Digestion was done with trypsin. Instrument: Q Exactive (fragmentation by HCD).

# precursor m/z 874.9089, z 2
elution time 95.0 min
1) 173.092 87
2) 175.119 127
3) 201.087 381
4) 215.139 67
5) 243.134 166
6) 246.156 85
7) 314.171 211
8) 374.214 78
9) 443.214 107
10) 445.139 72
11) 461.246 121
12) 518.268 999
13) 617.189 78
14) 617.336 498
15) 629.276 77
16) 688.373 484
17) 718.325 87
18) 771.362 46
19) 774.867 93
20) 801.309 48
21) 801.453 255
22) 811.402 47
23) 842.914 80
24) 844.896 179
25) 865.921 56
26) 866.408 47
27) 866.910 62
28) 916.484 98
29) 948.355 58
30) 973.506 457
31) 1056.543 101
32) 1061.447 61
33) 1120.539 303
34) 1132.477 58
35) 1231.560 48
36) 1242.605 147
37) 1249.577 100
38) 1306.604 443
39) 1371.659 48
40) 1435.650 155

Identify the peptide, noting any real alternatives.
AEIEGEM(ox)GDLAVGSQAR (prob. 99%)

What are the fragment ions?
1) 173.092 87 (a2)
2) 175.119 127 (y1)
3) 201.087 381 (b2)
4) 215.139 67 (int. EI-CO)
5) 243.134 166 (int. EI)
6) 246.156 85 (y2)
7) 314.171 211 (b3)
8) 374.214 78 (y3)
9) 443.214 107 (b4)
10) 445.139 72 (?)
11) 461.246 121 (y4)
12) 518.268 999 (y5)
13) 617.189 78 (?)
14) 617.336 498 (y6)
15) 629.276 77 (b6)
16) 688.373 484 (y7)
17) 718.325 87 (y14^2+)
18) 771.362 46 (?)
19) 774.867 93 (y15^2+)
20) 801.309 48 (?)
21) 801.453 255 (y8)
22) 811.402 47 (?)
23) 842.914 80 (p-CH4SO^2+)
24) 844.896 179 (?)
25) 865.921 56 (?)
26) 866.408 47 (?)
27) 866.910 62 (?)
28) 916.484 98 (y9)
29) 948.355 58 (b9)
30) 973.506 457 (y10)
31) 1056.543 101 (y11-CH4SO)
32) 1061.447 61 (b10)
33) 1120.539 303 (y11)
34) 1132.477 58 (b11)
35) 1231.560 48 (b12)
36) 1242.605 147 (y13-CH4SO)
37) 1249.577 100 (y12)
38) 1306.604 443 (y13)
39) 1371.659 48 (?)
40) 1435.650 155 (y14)